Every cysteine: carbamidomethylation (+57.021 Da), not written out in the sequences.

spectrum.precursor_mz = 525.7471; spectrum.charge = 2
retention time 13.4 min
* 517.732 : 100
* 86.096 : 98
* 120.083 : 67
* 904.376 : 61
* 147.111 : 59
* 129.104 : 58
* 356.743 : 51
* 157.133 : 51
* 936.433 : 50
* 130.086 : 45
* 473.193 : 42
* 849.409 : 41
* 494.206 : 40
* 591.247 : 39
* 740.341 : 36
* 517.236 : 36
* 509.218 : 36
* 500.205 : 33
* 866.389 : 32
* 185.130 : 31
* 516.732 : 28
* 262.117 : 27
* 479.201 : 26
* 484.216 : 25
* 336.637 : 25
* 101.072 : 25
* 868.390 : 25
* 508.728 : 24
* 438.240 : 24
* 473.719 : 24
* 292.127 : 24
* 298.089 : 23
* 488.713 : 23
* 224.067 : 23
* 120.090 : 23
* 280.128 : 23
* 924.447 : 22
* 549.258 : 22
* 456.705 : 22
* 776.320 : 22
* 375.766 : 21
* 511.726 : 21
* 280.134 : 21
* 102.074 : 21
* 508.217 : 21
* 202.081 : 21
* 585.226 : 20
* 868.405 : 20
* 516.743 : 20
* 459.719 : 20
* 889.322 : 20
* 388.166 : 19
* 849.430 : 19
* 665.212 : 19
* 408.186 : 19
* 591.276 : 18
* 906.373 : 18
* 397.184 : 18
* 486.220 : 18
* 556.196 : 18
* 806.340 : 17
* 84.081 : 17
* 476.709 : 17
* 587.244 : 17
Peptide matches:
  NSLFEYQK + a sodium ion in place of a proton (+21.982 Da) (site open), probability 90%
Peak assignments: K-NH3 immonium 84.081, L/I immonium 86.096, F immonium 120.083, y1-NH3+ 130.086, y1+ 147.111, b2+ 202.081, y7-H2O++ 459.719, parent-H2O++ 516.743, parent-NH3++ 517.236, b6+ 776.320, y6+ 849.409, b7+ 904.376, y7+ 936.433

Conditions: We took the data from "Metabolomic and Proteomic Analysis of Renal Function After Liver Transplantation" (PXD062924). This sample is of Homo sapiens origin. The proteins underwent trypsin digestion. Fragmentation used: CID.